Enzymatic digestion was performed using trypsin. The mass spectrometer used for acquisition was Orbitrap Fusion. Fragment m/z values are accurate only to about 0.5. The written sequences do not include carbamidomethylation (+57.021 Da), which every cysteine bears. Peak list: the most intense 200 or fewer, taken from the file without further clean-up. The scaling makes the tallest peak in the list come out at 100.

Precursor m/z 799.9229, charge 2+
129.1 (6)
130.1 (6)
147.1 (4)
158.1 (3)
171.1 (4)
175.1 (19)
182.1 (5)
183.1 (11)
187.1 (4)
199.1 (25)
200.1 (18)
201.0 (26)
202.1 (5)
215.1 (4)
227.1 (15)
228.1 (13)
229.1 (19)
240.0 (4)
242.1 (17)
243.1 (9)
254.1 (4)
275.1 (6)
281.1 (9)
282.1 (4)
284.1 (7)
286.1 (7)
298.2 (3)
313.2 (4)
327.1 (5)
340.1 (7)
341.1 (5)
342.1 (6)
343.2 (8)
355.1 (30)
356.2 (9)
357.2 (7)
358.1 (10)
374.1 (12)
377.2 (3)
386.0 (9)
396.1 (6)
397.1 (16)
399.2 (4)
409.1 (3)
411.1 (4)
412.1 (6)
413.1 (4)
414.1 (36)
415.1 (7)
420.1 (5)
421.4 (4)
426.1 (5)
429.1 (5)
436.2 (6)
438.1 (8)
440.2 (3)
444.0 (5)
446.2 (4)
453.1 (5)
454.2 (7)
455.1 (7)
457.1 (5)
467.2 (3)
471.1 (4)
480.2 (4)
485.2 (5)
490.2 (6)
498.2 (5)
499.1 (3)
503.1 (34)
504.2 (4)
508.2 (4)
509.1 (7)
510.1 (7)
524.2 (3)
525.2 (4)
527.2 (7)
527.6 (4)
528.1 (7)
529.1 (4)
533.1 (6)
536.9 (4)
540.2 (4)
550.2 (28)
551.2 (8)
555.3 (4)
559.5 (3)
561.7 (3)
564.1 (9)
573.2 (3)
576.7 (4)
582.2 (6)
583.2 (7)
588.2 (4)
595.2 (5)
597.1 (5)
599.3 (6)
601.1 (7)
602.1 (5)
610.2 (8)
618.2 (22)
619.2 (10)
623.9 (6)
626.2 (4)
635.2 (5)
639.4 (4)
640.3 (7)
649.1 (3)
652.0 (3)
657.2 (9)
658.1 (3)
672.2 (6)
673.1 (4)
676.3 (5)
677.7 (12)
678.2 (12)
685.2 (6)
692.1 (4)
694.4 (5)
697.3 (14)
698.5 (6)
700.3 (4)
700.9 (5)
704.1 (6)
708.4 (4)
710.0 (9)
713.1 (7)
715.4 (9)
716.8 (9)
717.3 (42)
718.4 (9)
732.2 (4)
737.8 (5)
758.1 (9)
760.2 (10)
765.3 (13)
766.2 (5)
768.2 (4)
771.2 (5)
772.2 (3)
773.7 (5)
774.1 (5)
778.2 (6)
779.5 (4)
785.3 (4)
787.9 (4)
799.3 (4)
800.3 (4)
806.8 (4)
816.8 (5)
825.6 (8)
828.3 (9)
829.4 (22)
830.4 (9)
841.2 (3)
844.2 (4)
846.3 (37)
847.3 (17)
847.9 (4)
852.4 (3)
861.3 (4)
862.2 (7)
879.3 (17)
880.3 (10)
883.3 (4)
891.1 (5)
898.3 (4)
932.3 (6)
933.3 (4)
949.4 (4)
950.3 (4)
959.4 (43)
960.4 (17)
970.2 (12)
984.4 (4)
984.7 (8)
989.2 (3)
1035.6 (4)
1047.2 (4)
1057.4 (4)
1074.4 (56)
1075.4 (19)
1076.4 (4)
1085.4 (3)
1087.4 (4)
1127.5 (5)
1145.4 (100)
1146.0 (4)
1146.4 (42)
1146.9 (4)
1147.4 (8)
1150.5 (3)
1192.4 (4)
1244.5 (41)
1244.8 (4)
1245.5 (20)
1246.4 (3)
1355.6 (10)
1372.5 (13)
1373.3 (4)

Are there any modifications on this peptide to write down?
The answer is no.

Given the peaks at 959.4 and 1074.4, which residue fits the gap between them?
The interval measures 115.0 and matches aspartate (D), residue mass 115.0.

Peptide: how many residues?
The peptide is 14 residues long.

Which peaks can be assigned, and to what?
175.1 -> y1 +R; 374.1 -> y3 +AQ; 503.1 -> y4 +E; 618.2 -> y5 +D; 717.3 -> y6 +V; 846.3 -> y7 +E; 959.4 -> y8 +L; 1074.4 -> y9 +D; 1145.4 -> y10 +A; 1244.5 -> y11 +V; 1372.5 -> y12 +Q; 227.1 -> b2 +LL; 355.1 -> b3 +Q; 454.2 -> b4 +V; 525.2 -> b5 +A; 640.3 -> b6 +D; 286.1 -> y2-NH3; 828.3 -> y7-H2O; 1057.4 -> y9-NH3; 1127.5 -> y10-H2O; 1355.6 -> y12-NH3; 436.2 -> b4-H2O; 508.2 -> b5-NH3; 199.1 -> a2; 356.2 -> b3 isotope; 504.2 -> y4 isotope; 619.2 -> y5 isotope; 718.4 -> y6 isotope; 847.3 -> y7 isotope; 960.4 -> y8 isotope; 1075.4 -> y9 isotope

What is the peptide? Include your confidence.
LLQVADLEVDEAQR
Match probability: 99%

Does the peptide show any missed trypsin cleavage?
None present.

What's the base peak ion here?
The peak at m/z 1145.4 comes from y10, that is, the last 10 residues (ADLEVDEAQR), charge 1+.